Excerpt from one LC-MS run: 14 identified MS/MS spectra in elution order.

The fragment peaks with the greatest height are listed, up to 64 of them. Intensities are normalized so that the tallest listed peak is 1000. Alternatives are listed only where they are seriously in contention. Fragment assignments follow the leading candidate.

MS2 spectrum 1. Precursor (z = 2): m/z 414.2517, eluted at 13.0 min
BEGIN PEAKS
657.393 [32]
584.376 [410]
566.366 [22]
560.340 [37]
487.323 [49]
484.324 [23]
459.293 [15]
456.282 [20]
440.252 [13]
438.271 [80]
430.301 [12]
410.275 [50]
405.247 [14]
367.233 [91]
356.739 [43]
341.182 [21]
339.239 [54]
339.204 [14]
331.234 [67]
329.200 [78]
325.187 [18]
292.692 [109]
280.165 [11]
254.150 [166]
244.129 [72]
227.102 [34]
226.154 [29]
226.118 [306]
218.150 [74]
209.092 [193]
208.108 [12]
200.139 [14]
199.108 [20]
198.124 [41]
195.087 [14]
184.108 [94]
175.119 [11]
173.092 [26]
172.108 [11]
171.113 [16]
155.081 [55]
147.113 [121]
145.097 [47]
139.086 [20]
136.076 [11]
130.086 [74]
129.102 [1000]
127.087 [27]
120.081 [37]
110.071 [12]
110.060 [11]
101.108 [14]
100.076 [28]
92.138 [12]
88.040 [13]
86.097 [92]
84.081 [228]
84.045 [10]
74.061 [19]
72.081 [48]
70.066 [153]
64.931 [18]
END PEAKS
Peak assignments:
70.07,imm. P
72.08,imm. V
84.08,imm. K-NH3
86.10,imm. L/I
88.04,a1
101.11,imm. K
129.10,y1-H2O
130.09,y1-NH3
147.11,y1
200.14,y2-H2O
218.15,y2
226.12,b2-H2O
227.10,b2-NH3
244.13,b2
254.15,PGV internal
292.69,y6(2+)
331.23,y3
341.18,b3
356.74,y7(2+)
367.23,PGVL internal
405.25,precursor-H2O(2+)
430.30,y4
438.27,PGVLA internal
487.32,y5
584.38,y6
ID: DKPGVLAK, 0.90
PTMs: none
Monoisotopic mass: 826.4913 Da
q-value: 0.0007

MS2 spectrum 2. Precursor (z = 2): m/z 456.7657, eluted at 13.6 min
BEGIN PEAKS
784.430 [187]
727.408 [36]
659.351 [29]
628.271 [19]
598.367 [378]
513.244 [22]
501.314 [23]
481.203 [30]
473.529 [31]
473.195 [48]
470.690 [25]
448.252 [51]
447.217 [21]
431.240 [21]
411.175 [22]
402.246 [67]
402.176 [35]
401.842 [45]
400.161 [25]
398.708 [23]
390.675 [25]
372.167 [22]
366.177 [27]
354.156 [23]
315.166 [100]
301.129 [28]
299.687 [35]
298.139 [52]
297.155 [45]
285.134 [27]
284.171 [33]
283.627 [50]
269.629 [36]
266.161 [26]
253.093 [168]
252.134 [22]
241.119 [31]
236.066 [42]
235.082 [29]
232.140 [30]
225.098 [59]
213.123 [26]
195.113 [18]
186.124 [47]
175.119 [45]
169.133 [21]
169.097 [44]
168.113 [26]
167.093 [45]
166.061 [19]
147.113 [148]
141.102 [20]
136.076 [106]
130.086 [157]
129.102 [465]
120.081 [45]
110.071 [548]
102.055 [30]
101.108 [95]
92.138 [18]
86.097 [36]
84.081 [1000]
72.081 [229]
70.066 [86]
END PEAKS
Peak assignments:
70.07,imm. P
72.08,imm. V
84.08,imm. K-NH3
86.10,imm. L/I
101.11,a1
102.06,imm. E
168.11,b2-H2O
169.10,b2-NH3
175.12,y1
186.12,b2
232.14,y2
297.16,b3-H2O
298.14,b3-NH3
299.69,y6(2+)
315.17,b3
402.25,y4
448.25,precursor-NH3(2+)
501.31,y5
598.37,y6
727.41,y7
784.43,y8
ID: KGEPVGIGR, 0.99
PTMs: none
Monoisotopic mass: 911.5189 Da
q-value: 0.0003
Likely co-fragmented peptide: DHLDFHK, 2+, precursor 456.22. Ions: y1 147.11, b2 253.09, y2 284.17, b3 366.18, y3 431.24, b4 481.20, b5 628.27, y5 659.35

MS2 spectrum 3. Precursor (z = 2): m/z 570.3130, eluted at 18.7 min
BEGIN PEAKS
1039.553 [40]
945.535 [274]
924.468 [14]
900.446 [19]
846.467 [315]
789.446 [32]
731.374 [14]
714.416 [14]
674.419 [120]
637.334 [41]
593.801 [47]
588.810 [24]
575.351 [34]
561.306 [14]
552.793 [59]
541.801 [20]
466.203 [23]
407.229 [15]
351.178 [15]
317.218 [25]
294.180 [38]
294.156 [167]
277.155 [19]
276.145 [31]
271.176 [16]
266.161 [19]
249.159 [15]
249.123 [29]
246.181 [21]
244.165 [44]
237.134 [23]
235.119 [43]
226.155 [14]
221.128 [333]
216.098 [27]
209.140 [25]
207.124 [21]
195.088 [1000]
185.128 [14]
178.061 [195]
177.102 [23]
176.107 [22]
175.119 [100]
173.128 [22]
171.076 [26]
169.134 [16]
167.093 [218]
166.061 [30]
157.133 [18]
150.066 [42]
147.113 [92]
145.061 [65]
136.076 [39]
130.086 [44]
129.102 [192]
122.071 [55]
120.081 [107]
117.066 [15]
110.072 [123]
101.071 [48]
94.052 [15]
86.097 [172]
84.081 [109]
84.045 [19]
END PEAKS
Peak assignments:
86.10,imm. L/I
110.07,imm. H
167.09,a2
175.12,y1
195.09,b2
209.14,HV-CO internal
237.13,HV internal
266.16,a3
271.18,y2-NH3
276.15,b3-H2O
294.16,b3
351.18,b4
466.20,b5
541.80,y10(2+)
561.31,precursor-H2O(2+)
575.35,y5
674.42,y6
789.45,y7
846.47,y8
945.54,y9
ID: GHVGDVSTVIR, 0.99
PTMs: none
Monoisotopic mass: 1138.6095 Da
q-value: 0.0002

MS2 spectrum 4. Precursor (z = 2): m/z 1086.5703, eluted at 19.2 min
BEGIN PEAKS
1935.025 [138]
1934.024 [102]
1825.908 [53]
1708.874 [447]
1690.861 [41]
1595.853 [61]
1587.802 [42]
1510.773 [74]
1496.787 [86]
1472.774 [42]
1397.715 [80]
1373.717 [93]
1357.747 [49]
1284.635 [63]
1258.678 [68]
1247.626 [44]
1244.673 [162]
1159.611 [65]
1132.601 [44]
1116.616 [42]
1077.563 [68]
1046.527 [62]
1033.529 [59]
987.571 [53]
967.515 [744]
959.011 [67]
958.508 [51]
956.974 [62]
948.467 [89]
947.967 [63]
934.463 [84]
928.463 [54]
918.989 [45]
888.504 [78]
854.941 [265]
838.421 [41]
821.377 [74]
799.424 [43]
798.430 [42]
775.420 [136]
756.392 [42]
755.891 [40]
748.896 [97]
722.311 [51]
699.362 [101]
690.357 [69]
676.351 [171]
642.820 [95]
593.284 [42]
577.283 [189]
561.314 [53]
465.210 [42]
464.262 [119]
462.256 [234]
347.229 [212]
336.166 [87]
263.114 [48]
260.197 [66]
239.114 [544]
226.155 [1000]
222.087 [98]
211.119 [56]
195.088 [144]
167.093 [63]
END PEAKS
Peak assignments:
211.12,a2
226.16,PK internal
239.11,b2
260.20,y2
336.17,b3
347.23,y3
462.26,y4
464.26,b4
465.21,PTHE internal
561.31,b5
577.28,y5
593.28,b11(2+)
642.82,b12(2+)
676.35,y6
690.36,b13-H2O(2+)
699.36,b13(2+)
748.90,b14(2+)
755.89,y14(2+)
756.39,y14(2+) iso1
775.42,y7
798.43,b15(2+)
799.42,b7
854.94,y16(2+)
888.50,y8
918.99,y17(2+)
928.46,b8
947.97,b18-H2O(2+)
948.47,b18-NH3(2+)
956.97,b18(2+)
958.51,y18-H2O(2+)
959.01,y18-H2O(2+) iso1
967.52,y18(2+)
987.57,y9
1077.56,precursor-H2O(2+)
1116.62,y10
1244.67,y12
1284.64,b12
1373.72,y13
1397.72,b13
1496.79,b14
1510.77,y14
1595.85,b15
1690.86,y16-H2O
1708.87,y16
1825.91,b17
1934.02,y18
1935.03,y18 iso1
ID: THPKPTHEGAEVIVVDDSIK, 0.99
PTMs: none
Monoisotopic mass: 2171.1222 Da
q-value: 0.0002

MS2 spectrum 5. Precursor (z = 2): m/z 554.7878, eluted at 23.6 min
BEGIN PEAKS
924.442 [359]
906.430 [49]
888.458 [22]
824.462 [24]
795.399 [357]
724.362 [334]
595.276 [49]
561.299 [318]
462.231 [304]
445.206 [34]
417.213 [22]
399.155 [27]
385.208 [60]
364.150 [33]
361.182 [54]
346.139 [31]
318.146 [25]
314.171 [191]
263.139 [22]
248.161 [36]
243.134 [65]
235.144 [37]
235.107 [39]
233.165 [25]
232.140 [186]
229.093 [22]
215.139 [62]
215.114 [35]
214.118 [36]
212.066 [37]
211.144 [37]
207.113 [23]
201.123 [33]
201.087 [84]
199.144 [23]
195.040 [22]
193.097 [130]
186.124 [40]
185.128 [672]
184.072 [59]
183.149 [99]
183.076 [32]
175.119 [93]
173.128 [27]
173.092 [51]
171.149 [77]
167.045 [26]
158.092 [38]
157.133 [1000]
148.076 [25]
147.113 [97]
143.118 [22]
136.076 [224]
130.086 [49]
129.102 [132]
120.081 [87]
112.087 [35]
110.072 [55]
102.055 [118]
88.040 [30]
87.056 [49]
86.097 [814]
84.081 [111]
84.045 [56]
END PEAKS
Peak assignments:
84.05,imm. E-H2O
86.10,imm. L/I
102.06,imm. E
112.09,imm. R-NH3
136.08,imm. Y
157.13,a2
158.09,y1-NH3
173.09,EA-CO internal
173.13,VT-CO internal
175.12,y1
183.08,EA-H2O internal
185.13,b2
201.09,EA internal
201.12,VT internal
207.11,AY-CO internal
215.11,y2-NH3
215.14,LE-CO internal
232.14,y2
235.11,AY internal
235.14,YV-CO internal
243.13,LE internal
263.14,YV internal
314.17,b3
346.14,EAY-H2O internal
361.18,y3
364.15,EAY internal
385.21,b4
445.21,y4-NH3
462.23,y4
561.30,y5
724.36,y6
795.40,y7
906.43,y8-H2O
924.44,y8
ID: ALEAYVTEGR, 0.99
PTMs: none
Monoisotopic mass: 1107.5560 Da
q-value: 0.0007

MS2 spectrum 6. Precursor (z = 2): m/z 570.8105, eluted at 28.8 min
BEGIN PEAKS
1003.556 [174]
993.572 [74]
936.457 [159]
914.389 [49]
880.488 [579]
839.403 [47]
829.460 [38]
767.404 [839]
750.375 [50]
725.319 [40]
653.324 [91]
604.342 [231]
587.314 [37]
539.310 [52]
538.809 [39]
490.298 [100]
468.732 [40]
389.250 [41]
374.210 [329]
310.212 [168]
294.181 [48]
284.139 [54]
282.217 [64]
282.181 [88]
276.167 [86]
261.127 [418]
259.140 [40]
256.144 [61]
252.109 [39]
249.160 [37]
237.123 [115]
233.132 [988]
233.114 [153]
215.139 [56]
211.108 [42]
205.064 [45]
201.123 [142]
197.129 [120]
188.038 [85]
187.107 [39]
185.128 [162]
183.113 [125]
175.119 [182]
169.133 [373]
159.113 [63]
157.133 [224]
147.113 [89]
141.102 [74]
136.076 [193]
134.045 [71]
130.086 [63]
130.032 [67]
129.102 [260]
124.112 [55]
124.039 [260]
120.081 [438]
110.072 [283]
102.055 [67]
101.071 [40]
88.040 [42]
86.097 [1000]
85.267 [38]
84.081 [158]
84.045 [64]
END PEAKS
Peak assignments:
86.10,imm. L/I
136.08,imm. Y
175.12,y1
197.13,b2-CH4SO
215.14,TL internal
233.13,a2
259.14,y2-NH3
261.13,b2
276.17,y2
310.21,b3-CH4SO
374.21,b3
389.25,y3
490.30,y4
538.81,precursor-CH4SO(2+)
539.31,precursor-CH4SO(2+) iso1
587.31,y5-NH3
604.34,y5
750.38,y6-NH3
767.40,y6
880.49,y7
993.57,y8
ID: M[Oxidation]LIYNTLTR, 0.99
PTMs: oxidation on M1
Monoisotopic mass: 1139.6009 Da
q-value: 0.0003

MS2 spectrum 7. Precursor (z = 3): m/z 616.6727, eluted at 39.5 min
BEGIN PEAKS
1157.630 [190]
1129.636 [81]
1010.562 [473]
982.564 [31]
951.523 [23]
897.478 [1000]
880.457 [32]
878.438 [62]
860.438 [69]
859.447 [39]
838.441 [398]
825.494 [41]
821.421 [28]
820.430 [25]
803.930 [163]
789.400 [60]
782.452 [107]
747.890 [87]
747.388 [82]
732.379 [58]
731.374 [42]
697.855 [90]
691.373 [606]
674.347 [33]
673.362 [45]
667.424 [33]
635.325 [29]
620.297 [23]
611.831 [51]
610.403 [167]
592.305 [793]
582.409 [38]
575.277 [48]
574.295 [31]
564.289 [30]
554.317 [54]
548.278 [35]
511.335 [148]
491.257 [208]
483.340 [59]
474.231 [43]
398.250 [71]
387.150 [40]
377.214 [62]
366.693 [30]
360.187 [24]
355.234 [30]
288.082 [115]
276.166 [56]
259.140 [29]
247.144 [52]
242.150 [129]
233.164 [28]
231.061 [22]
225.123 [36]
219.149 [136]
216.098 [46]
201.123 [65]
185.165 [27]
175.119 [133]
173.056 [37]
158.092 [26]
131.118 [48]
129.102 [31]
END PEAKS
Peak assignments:
158.09,y1-NH3
173.06,GD internal
175.12,y1
201.12,VT internal
216.10,TN internal
219.15,FV-CO internal
231.06,DD internal
242.15,IQ internal
247.14,FV internal
259.14,y2-NH3
276.17,y2
288.08,GDD internal
355.23,IQL internal
360.19,y3-NH3
377.21,y3
387.15,VGDD internal
398.25,b3
474.23,y4-NH3
483.34,a4
491.26,y4
511.34,b4
574.30,y5-H2O
575.28,y5-NH3
582.41,a5
592.31,y5
610.40,b5
667.42,b6
673.36,y6-H2O
674.35,y6-NH3
691.37,y6
782.45,b7
820.43,y7-H2O
821.42,y7-NH3
838.44,y7
880.46,b8-NH3
897.48,b8
951.52,y8
982.56,a9
1010.56,b9
1129.64,a10
1157.63,b10
ID: RIQLVGDDLFVTNTTR, 0.99
PTMs: none
Monoisotopic mass: 1846.9901 Da
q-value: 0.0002

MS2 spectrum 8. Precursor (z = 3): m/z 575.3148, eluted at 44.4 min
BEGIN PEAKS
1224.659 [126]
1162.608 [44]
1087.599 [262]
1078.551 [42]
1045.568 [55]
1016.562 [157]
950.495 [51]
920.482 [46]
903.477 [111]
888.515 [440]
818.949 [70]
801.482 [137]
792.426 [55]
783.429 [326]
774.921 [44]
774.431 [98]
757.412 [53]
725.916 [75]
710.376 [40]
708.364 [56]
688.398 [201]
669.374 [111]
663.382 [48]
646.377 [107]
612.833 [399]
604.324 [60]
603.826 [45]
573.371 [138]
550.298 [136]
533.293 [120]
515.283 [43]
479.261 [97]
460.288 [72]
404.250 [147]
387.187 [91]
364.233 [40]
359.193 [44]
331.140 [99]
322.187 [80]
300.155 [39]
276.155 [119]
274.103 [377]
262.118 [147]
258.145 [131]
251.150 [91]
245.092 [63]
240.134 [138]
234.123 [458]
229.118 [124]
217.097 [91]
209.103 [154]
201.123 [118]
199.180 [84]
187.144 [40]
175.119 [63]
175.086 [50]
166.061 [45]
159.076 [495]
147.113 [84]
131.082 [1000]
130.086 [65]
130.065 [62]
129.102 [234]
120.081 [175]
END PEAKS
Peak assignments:
129.10,y1-H2O
130.09,y1-NH3
131.08,a2
147.11,y1
159.08,b2
201.12,DL-CO internal
209.10,HA internal
229.12,DL internal
251.15,IH internal
258.15,y2-H2O
274.10,b3
276.16,y2
300.16,ADL internal
322.19,IHA internal
359.19,a4
364.23,LIH internal
387.19,b4
404.25,y3
479.26,DLIH internal
515.28,y4-H2O
533.29,y4
603.83,y10-H2O(2+)
604.32,y10-NH3(2+)
612.83,y10(2+)
646.38,y5
669.37,y11(2+)
708.36,b7
725.92,y12(2+)
757.41,y6-NH3
774.43,y6
774.92,y13-NH3(2+)
783.43,y13(2+)
818.95,y14(2+)
903.48,y7
950.50,b9
1016.56,y8
1078.55,b10
1087.60,y9
1224.66,y10
ID: SADLIHALEQLEKEK, 0.99
PTMs: none
Monoisotopic mass: 1722.9152 Da
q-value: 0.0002

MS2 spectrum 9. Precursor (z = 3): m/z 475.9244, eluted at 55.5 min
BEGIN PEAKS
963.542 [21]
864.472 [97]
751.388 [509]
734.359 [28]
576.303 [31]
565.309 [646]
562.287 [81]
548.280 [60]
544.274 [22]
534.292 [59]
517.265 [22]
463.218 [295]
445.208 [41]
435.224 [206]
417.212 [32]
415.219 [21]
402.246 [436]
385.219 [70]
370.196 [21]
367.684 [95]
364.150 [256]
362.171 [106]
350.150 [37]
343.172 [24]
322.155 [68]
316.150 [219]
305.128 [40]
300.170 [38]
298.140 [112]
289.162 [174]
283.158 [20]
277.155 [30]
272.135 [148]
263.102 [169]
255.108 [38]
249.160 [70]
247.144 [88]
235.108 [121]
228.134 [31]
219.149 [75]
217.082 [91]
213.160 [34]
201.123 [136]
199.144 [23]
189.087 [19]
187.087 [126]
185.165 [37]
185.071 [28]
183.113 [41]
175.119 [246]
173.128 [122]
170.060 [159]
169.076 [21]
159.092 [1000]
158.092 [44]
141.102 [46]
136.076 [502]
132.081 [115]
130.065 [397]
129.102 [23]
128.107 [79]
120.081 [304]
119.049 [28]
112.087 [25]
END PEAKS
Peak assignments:
112.09,imm. R-NH3
120.08,imm. F
136.08,imm. Y
158.09,y1-NH3
159.09,imm. W
173.13,a2
175.12,y1
183.11,b2-H2O
185.17,VI-CO internal
189.09,TD-CO internal
201.12,b2
213.16,VI internal
217.08,TD internal
219.15,FV-CO internal
228.13,LN internal
235.11,DF-CO internal
247.14,FV internal
249.16,YL-CO internal
263.10,DF internal
272.14,y2-NH3
277.16,YL internal
283.16,y4(2+)
289.16,y2
298.14,b3-H2O
300.17,IW internal
316.15,b3
322.16,WY-CO internal
350.15,WY internal
362.17,DFV internal
364.15,TDF internal
367.68,y5-NH3(2+)
385.22,y3-NH3
402.25,y3
435.22,a4
445.21,b4-H2O
463.22,b4
534.29,a5
544.27,b5-H2O
548.28,y4-NH3
562.29,b5
565.31,y4
734.36,y5-NH3
751.39,y5
864.47,y6
963.54,y7
ID: VTDFVIWYLNR, 0.99
PTMs: none
Monoisotopic mass: 1424.7452 Da
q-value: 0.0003

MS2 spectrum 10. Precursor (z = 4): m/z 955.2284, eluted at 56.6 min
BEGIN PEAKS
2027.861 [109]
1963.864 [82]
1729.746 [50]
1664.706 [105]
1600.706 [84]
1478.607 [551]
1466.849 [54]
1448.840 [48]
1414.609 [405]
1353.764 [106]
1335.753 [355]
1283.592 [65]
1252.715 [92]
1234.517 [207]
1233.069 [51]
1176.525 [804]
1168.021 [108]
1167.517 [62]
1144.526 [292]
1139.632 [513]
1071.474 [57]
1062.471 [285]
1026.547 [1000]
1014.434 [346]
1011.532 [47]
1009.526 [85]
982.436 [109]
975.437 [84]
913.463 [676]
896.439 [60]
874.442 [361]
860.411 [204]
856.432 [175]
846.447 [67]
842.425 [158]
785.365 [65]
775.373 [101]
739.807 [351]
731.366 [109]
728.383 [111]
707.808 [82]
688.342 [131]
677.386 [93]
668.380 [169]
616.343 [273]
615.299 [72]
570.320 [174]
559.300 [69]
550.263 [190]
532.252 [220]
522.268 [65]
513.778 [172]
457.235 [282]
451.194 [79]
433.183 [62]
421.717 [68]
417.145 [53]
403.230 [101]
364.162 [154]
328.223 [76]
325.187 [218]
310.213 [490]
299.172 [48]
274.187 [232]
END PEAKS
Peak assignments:
274.19,y2
299.17,LNA internal
310.21,LLT-H2O internal
325.19,IPN internal
328.22,LLT internal
364.16,PHE internal
403.23,y3
417.15,PM[Oxidation]GD internal
421.72,b7(2+)
451.19,PHES internal
457.24,b8(2+)
513.78,b9(2+)
550.26,PHESV internal
559.30,PNIPH internal
570.32,b10(2+)
615.30,b5
616.34,y5
668.38,b12-H2O(2+)
677.39,b12(2+)
688.34,PNIPHE internal
707.81,y13-CH4SO(2+)
728.38,b6
731.37,y6
739.81,y13(2+)
842.43,b7
860.41,y7
896.44,b8-NH3
913.46,b8
975.44,y8
982.44,y18-CH4SO(2+)
1009.53,b9-NH3
1014.43,y18(2+)
1026.55,b9
1062.47,y9
1139.63,b10
1144.53,y21-CH4SO(2+)
1167.52,y21-H2O(2+)
1168.02,y21-NH3(2+)
1176.53,y21(2+)
1233.07,y22(2+)
1234.52,y11
1252.72,b11
1283.59,y23(2+)
1335.75,b12-H2O
1353.76,b12
1414.61,y13-CH4SO
1448.84,b13-H2O
1466.85,b13
1478.61,y13
1600.71,y15-CH4SO
1664.71,y15
1729.75,y16-CH4SO
1963.86,y18-CH4SO
2027.86,y18
ID: KIDEELNAILLTIPNIPHESVPM[Oxidation]GDSDEDNVEVR, 0.99
PTMs: oxidation on M23
Monoisotopic mass: 3816.8728 Da
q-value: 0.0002

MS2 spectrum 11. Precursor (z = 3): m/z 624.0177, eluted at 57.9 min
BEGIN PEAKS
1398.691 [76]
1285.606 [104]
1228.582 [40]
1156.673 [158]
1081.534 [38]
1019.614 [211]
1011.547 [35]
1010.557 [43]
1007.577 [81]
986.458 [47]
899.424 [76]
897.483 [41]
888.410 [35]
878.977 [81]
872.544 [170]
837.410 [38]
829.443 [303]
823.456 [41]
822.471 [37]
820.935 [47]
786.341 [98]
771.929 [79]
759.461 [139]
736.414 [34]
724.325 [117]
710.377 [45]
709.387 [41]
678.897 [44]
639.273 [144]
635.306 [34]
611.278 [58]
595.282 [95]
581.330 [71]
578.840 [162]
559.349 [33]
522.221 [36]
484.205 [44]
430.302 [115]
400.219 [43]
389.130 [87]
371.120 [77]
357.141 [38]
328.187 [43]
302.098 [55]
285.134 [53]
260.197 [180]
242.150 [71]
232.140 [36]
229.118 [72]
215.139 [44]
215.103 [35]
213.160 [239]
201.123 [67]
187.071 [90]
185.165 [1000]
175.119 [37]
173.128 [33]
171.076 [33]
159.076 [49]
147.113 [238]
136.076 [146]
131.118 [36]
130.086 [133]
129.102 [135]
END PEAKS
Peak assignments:
129.10,y1-H2O
130.09,y1-NH3
147.11,y1
159.08,DA-CO internal
173.13,SL-CO internal
185.17,a2
187.07,DA internal
201.12,SL internal
213.16,b2
215.10,VD internal
260.20,y2
285.13,HF internal
302.10,DAD internal
328.19,b3
389.13,DADS internal
430.30,y4
559.35,y5
578.84,y10(2+)
678.90,y12(2+)
736.41,y13(2+)
759.46,y7
771.93,y14(2+)
820.94,y15-NH3(2+)
829.44,y15(2+)
872.54,y8
878.98,y16(2+)
1019.61,y9
1156.67,y10
ID: LVDADSLHFLSLEGLIK, 0.99
PTMs: none
Monoisotopic mass: 1869.0248 Da
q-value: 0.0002
Likely co-fragmented peptide: IDTSAFVESTLQSAYIK, 3+, precursor 624.99. Ions: b2 229.12, y5 581.33, b6 635.31, y6 709.39, y7 822.47, y9 1010.56

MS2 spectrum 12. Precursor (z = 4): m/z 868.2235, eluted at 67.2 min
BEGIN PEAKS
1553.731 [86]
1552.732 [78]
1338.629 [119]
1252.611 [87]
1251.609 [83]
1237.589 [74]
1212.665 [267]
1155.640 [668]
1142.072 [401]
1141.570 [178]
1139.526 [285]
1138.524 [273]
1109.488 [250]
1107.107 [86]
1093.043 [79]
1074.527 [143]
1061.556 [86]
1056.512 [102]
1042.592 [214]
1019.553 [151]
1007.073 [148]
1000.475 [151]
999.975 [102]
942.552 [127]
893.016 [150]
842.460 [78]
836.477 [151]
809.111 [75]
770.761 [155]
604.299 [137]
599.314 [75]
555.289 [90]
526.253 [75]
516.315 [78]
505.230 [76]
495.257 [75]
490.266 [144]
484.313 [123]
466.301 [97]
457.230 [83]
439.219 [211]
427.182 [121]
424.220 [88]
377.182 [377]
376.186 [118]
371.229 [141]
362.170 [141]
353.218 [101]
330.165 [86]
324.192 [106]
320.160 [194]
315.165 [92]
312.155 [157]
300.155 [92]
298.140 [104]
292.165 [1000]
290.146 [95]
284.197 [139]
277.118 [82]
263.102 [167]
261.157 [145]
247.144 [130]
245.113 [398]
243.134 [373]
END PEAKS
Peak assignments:
243.13,b2
298.14,PEA internal
300.16,AEV internal
312.16,IES-H2O internal
315.17,y3-H2O
324.19,y9(3+)
330.17,IES internal
362.17,VDF internal
376.19,DFI internal
427.18,PEAE internal
439.22,b4-H2O
457.23,b4
505.23,DFIE internal
526.25,PEAEV internal
604.30,b5
770.76,y21(3+)
836.48,y15(2+)
842.46,y8
893.02,y16(2+)
942.55,y17(2+)
1007.07,y18(2+)
1042.59,y19(2+)
1107.11,y20(2+)
1155.64,y21(2+)
1212.67,y22(2+)
ID: EIVDFIESINPEAEVITTVFRPKPLGEIEGK, 0.90
PTMs: none
Monoisotopic mass: 3468.8392 Da
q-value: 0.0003

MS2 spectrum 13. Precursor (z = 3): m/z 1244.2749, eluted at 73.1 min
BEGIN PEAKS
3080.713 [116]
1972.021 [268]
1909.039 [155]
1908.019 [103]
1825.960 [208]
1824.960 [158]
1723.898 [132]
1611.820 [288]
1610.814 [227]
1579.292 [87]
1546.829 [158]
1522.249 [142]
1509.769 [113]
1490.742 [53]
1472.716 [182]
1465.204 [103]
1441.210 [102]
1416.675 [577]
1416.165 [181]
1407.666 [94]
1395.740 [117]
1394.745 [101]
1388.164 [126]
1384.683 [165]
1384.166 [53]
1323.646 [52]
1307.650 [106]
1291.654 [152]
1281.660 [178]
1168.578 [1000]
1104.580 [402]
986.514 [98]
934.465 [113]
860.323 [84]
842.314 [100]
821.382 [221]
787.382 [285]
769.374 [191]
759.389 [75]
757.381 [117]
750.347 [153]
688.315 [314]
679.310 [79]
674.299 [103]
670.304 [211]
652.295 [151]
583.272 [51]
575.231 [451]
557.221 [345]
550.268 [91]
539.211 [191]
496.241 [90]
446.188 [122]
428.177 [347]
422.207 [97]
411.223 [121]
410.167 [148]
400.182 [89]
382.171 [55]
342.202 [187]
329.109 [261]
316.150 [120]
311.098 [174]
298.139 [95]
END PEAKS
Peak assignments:
298.14,SVE-H2O internal
316.15,SVE internal
329.11,b4-H2O
342.20,VEI internal
400.18,AAEQ internal
422.21,y3
428.18,b5-H2O
446.19,b5
550.27,y4
557.22,b6-H2O
575.23,b6
670.30,b7-H2O
679.31,y5
688.32,b7
750.35,y6
757.38,y7-CH4SO
759.39,a8
769.37,b8-H2O
787.38,b8
821.38,y7
934.47,y8
986.51,y17(2+)
1104.58,y10-CH4SO
1168.58,y10
1281.66,y11
1384.17,y25-CH4SO(2+)
1394.75,y12
1395.74,y12 iso1
1407.67,y25-NH3(2+)
1416.17,y25(2+)
1416.68,y25(2+) iso1
1472.72,y26(2+)
1509.77,y13
1522.25,y27(2+)
1546.83,y14-CH4SO
1610.81,y14
1611.82,y14 iso1
1723.90,y15
1824.96,y16
1825.96,y16 iso1
1908.02,y17-CH4SO
1909.04,y17-CH4SO iso1
1972.02,y17
ID: DGSSVEIVIGEDENDTVFTITDLLPHLAAEQM[Oxidation]QK, 0.99
PTMs: oxidation on M32
Monoisotopic mass: 3729.7931 Da
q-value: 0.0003

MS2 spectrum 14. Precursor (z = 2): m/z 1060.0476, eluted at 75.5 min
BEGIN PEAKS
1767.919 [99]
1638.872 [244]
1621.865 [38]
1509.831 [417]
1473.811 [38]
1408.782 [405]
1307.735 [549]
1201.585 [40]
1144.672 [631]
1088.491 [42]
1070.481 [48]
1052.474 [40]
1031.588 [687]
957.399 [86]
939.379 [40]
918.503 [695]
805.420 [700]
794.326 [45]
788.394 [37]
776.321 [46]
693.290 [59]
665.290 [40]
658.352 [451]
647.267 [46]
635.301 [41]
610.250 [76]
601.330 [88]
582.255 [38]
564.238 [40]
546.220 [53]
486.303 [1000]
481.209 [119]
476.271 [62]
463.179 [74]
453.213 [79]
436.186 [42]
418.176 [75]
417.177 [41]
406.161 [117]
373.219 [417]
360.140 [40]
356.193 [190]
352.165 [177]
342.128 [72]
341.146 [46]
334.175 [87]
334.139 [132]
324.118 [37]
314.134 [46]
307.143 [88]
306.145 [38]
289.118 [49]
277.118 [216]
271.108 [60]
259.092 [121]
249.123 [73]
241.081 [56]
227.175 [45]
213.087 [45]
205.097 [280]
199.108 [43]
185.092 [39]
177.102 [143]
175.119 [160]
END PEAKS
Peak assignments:
175.12,y1
177.10,a2
199.11,PT internal
205.10,b2
227.18,LL internal
241.08,EE-H2O internal
249.12,FE-CO internal
259.09,EE internal
277.12,FE internal
334.14,GFE internal
342.13,EET-H2O internal
352.17,b3
356.19,y3-NH3
360.14,EET internal
373.22,y3
406.16,FEE internal
453.21,a4
463.18,GFEE internal
481.21,b4
486.30,y4
582.26,a5
601.33,y5
610.25,b5
658.35,y6
693.29,b6-H2O
788.39,y7-NH3
805.42,y7
918.50,y8
957.40,b8-H2O
1031.59,y9
1070.48,b9-H2O
1088.49,b9
1144.67,y10
1201.59,b10
1307.74,y11
1408.78,y12
1509.83,y13
1638.87,y14
1767.92,y15
ID: FGFEETTYLLLFGDLPTR, 0.99
PTMs: none
Monoisotopic mass: 2118.0674 Da
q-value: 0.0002

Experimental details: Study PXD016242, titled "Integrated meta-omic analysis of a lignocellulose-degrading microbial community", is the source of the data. A cellulose-degrading, methane-producing microbial consortium (SEM1b) enriched from a biogas reactor was grown on spruce cellulose and sampled over its life cycle at eight time points in triplicate flasks. Metaproteomics, with metatranscriptomics and metabolomics, was used to estimate absolute protein and RNA levels and protein-to-RNA ratios per population over time. The sample was digested using trypsin. Precursors were fragmented using HCD; instrument: Q Exactive.